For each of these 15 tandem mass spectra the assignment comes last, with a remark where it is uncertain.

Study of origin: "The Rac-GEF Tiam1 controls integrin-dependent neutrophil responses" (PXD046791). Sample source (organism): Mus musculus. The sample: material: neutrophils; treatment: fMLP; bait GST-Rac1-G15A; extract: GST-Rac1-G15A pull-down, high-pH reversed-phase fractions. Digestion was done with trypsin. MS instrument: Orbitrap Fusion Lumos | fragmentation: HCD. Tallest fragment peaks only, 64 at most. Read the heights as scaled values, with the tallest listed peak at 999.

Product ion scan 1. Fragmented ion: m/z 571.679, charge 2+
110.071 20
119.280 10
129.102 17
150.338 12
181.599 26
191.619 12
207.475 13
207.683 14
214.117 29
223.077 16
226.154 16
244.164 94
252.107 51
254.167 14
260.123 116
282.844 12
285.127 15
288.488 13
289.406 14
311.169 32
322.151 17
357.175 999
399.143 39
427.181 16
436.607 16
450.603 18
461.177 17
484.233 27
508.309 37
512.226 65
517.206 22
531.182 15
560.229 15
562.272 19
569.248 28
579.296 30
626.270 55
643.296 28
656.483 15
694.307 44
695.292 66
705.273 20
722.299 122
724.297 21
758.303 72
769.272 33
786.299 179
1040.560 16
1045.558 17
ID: no confident match

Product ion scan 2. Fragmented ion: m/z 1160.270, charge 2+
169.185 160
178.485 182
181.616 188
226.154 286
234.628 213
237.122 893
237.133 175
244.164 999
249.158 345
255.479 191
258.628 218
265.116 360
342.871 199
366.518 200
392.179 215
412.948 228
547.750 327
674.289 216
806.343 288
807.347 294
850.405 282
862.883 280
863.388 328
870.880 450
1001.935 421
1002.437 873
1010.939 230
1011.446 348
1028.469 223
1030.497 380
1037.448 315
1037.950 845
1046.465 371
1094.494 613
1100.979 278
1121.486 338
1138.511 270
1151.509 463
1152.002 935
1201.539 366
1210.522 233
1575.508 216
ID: none found

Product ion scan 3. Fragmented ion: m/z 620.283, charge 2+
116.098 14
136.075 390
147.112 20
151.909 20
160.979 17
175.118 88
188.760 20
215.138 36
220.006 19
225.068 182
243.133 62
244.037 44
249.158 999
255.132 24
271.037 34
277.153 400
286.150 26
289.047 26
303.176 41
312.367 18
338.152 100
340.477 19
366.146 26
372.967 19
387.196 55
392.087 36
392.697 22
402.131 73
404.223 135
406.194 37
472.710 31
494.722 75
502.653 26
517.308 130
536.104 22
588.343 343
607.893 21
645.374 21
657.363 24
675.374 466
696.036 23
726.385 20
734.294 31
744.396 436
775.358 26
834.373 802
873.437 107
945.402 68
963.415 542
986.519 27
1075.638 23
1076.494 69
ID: no confident match

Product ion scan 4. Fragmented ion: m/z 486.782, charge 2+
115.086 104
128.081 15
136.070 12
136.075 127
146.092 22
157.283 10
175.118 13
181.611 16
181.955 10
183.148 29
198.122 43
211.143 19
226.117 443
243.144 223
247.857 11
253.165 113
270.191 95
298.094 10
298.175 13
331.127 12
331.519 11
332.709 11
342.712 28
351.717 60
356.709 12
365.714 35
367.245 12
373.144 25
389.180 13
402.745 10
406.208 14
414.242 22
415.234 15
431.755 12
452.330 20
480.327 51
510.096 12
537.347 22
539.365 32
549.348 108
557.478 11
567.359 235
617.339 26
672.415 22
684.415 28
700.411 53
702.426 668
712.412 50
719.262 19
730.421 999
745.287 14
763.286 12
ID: unassigned

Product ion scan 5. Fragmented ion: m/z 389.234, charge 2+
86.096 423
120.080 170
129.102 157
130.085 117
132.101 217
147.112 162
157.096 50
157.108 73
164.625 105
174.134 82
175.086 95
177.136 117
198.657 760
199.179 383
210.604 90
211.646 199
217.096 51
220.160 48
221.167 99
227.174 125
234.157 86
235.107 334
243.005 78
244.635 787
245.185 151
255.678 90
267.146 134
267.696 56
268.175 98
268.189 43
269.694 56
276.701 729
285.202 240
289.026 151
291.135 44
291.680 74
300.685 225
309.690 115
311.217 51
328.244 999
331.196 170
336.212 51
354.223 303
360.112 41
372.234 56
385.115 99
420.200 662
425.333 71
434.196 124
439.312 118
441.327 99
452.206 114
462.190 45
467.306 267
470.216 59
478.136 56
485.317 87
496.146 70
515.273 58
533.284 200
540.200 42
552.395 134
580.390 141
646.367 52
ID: not identified

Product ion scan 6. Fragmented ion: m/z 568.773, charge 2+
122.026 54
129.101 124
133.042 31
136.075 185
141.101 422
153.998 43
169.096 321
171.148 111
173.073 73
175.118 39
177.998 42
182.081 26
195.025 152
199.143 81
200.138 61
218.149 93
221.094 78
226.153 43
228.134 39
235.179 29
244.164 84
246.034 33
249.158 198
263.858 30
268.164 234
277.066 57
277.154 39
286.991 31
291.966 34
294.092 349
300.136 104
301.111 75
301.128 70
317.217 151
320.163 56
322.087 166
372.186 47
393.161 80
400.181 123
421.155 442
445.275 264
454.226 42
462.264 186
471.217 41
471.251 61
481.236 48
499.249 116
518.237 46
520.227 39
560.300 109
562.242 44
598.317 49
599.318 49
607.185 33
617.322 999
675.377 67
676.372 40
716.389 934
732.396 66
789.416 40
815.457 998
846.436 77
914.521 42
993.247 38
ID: none found

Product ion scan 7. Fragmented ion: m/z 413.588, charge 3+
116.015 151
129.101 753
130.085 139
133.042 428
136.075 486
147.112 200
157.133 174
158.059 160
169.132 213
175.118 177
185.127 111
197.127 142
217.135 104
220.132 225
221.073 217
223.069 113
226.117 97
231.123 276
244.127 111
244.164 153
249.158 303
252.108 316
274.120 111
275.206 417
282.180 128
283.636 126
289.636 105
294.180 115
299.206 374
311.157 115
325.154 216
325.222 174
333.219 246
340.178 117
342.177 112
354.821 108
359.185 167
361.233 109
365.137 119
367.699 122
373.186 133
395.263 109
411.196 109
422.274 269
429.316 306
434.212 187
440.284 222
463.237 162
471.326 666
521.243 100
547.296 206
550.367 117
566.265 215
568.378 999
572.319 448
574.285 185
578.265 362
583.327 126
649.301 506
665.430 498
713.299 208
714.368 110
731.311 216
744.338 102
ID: unassigned

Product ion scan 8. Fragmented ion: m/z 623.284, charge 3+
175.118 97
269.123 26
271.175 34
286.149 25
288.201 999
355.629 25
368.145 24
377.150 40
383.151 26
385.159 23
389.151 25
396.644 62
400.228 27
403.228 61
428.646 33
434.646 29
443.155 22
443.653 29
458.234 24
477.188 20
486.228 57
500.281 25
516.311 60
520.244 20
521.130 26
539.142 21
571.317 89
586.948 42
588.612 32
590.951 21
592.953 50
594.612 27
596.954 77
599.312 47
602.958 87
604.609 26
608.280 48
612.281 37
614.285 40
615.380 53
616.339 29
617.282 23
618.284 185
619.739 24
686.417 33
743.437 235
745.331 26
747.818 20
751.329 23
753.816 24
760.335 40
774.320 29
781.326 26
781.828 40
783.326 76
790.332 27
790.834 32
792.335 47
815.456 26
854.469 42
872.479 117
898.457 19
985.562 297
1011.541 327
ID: none found

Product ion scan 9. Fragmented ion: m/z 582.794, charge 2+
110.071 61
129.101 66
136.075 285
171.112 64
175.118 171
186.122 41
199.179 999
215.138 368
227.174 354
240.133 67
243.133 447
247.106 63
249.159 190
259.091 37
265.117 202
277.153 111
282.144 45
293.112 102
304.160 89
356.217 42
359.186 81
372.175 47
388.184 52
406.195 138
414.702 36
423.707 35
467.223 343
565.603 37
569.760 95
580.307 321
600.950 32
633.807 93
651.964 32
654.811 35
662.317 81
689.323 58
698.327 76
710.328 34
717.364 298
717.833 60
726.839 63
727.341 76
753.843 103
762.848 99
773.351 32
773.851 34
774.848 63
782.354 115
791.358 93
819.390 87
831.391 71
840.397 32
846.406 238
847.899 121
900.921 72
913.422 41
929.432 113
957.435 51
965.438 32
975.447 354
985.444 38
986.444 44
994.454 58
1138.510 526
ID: no confident match

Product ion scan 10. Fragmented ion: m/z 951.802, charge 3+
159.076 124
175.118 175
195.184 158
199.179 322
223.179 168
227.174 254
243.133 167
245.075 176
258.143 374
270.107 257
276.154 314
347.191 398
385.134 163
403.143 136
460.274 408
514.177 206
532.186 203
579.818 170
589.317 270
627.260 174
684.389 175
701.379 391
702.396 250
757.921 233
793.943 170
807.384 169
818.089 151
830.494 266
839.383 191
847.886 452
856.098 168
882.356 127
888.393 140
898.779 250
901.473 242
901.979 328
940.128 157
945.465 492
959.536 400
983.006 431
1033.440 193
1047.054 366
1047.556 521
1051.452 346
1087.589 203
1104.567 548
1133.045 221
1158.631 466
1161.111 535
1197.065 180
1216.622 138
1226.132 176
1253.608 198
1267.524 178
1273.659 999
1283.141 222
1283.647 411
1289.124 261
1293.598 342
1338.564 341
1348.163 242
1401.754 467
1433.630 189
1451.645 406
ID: unidentified

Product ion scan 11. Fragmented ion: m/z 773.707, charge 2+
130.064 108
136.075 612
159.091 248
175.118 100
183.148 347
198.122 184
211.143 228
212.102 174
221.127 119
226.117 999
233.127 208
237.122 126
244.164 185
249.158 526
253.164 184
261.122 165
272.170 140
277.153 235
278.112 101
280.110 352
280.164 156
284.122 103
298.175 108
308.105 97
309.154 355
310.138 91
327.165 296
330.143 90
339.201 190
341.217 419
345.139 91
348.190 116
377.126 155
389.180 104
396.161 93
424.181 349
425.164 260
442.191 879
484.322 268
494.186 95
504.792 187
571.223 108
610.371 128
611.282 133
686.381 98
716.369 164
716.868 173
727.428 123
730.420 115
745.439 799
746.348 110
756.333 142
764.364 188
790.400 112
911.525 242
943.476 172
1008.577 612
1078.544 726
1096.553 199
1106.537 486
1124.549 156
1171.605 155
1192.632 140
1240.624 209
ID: no reliable match

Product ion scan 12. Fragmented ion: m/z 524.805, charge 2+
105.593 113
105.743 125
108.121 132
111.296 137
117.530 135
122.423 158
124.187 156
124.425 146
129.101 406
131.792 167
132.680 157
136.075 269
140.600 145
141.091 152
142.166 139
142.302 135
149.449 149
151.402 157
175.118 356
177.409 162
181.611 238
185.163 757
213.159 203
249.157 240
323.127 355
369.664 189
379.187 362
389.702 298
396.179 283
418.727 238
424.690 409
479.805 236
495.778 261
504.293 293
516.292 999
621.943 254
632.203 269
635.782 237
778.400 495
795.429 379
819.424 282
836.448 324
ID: no peptide assigned

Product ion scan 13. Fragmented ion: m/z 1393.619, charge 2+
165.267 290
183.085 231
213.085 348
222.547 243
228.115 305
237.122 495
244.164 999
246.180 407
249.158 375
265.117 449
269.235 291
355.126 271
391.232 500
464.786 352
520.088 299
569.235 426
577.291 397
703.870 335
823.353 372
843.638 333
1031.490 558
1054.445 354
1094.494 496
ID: unknown

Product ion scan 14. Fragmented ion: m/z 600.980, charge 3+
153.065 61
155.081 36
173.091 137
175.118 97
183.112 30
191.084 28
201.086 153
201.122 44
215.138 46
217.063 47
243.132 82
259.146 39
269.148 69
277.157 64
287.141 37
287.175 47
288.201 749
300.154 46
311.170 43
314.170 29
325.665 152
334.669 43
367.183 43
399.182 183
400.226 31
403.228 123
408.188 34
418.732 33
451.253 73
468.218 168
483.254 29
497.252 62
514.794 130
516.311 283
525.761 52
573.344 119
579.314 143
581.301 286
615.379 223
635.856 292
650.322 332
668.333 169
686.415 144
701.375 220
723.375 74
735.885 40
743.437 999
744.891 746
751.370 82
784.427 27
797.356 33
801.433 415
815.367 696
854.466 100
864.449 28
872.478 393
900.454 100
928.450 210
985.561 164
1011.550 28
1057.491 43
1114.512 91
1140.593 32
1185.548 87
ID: not identified

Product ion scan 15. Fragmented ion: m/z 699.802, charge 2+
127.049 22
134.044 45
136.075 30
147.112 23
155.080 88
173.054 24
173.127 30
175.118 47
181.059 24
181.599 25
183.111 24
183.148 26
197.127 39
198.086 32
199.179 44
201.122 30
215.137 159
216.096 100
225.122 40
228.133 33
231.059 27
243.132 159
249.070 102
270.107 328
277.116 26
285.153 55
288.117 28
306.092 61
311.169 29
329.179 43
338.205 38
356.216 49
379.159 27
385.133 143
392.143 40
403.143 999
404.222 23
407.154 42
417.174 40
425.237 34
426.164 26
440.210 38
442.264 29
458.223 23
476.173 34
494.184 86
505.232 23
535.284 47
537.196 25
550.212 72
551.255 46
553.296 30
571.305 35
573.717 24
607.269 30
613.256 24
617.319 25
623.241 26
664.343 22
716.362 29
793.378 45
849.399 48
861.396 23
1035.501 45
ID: unknown